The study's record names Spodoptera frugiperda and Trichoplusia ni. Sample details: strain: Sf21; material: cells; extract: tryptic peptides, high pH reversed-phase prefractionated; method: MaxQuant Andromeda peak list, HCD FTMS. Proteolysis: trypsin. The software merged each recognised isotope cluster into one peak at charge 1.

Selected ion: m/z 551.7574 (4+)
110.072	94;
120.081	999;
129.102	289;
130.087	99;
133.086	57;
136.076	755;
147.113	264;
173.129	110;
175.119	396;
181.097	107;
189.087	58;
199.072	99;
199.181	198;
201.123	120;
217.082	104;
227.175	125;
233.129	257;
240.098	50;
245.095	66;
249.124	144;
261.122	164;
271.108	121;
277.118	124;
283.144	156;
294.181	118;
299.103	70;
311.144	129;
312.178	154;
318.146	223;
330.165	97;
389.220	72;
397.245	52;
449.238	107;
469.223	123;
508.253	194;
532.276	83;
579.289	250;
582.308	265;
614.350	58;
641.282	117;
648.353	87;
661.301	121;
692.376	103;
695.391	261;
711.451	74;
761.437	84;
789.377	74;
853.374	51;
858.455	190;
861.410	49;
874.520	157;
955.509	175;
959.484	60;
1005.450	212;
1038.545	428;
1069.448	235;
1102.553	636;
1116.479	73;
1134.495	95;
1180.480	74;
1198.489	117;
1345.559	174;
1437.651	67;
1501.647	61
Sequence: ESLIPYGVFESEQEM[Oxidation]HHR - confident
Modified residues: oxidation on M15; Molecular formula: C96H142N26O32S; Source protein: Poly(A) polymerase (LOC118276645, A0A2H1VVS6); Species: Spodoptera frugiperda; Residues whose order the peaks leave open: E1-S2, I4-Y6, G7-V8, S11-E12, Q13-M15
Peak annotations: 120.081 [Imm-F], 136.076 [Imm-Y], 175.119 [y1+], 1069.448 [y8+], 318.146 [PYG internal], 1005.450 [y8-CH4SO+], 1345.559 [y10+], 312.178 [y2+], 1198.489 [y9+], 449.238 [y3+], 217.082 [b2+], 199.072 [b2-H2O+], 330.165 [b3+], 1134.495 [y9-CH4SO+], 110.072 [Imm-H], 532.276 [y4-CH4SO+], 1180.480 [y9-H2O+], 789.377 [y6-CH4SO+], 1437.651 [y12-CH4SO+], 1501.647 [y12+], 189.087 [a2+], 853.374 [y6+]